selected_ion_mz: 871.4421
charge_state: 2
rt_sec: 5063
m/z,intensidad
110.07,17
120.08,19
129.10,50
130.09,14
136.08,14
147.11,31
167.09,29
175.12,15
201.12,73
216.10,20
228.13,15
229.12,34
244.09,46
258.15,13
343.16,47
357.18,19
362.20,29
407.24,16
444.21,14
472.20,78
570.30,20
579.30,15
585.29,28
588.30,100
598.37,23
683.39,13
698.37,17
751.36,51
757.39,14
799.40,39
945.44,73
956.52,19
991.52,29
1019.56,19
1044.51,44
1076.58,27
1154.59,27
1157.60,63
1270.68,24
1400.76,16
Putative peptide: DLNEILVH[Carbamidomethyl]YPESQK 90%
Monoisotopic mass: 1740.8683 Da; Precursor error: +0.8 ppm; Intensity explained: 82%; Backbone bonds with an ion: 10 of 13; Measured neutral mass: 1740.870 Da; Residues whose order the peaks leave open: D1-L2, P10-E11, S12-Q13
Fragment ions: 110.07 is Imm-H, 129.10 is y1-H2O+, 130.09 is y1-NH3+, 136.08 is Imm-Y, 147.11 is y1+, 201.12 is a2+, 216.10 is internal SQ, 228.13 is internal LN, 229.12 is b2+, 244.09 is internal NE, 258.15 is y2-NH3+, 343.16 is b3+, 357.18 is internal LNE, 362.20 is y3+, 407.24 is internal LVH[Carbamidomethyl], 444.21 is a4+, 472.20 is b4+, 570.30 is y9-H2O++, 579.30 is y9++, 585.29 is b5+, 588.30 is y5+, 698.37 is b6+, 751.36 is y6+, 757.39 is y12++, 945.44 is y7+, 991.52 is b8+, 1044.51 is y8+, 1154.59 is b9+, 1157.60 is y9+, 1270.68 is y10+

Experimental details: The sample is from Bos taurus. Conditions of this sample: material: rod outer segment membranes. The proteins had been digested by trypsin. MS instrument: Orbitrap Exploris 480 | fragmentation: HCD.